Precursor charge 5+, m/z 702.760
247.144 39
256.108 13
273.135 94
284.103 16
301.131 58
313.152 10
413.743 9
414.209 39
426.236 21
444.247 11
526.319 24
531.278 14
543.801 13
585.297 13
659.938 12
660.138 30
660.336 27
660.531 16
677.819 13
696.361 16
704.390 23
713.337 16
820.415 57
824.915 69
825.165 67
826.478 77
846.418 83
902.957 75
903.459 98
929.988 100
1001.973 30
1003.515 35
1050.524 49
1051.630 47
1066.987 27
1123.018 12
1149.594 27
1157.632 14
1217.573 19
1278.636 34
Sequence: LTPNAGSDRSFVWHALDYADELPKPEQLAIR (confidence 60%)
Observed mass: 3508.764 Da
Ions assigned:
826.478 y7
413.743 y7^2
1051.630 y9
526.319 y9^2
659.938 y29^5
426.236 b4
820.415 b15^2
1278.636 b23^2
660.138 y29^5 isotope
660.336 y29^5 2nd isotope
660.531 y29^5 3rd isotope

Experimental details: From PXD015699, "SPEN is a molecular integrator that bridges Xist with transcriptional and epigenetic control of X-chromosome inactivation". The sample material stems from Mus musculus. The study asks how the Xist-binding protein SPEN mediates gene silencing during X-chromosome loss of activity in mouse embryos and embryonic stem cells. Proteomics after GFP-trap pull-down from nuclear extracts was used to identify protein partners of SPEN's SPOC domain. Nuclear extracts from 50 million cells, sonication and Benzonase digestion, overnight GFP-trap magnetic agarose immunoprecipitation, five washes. Conditions of this sample: material: nuclear extract; extract: GFP-trap immunoprecipitate. Proteolytic enzyme: trypsin. Instrument: Q Exactive HF-X, HCD.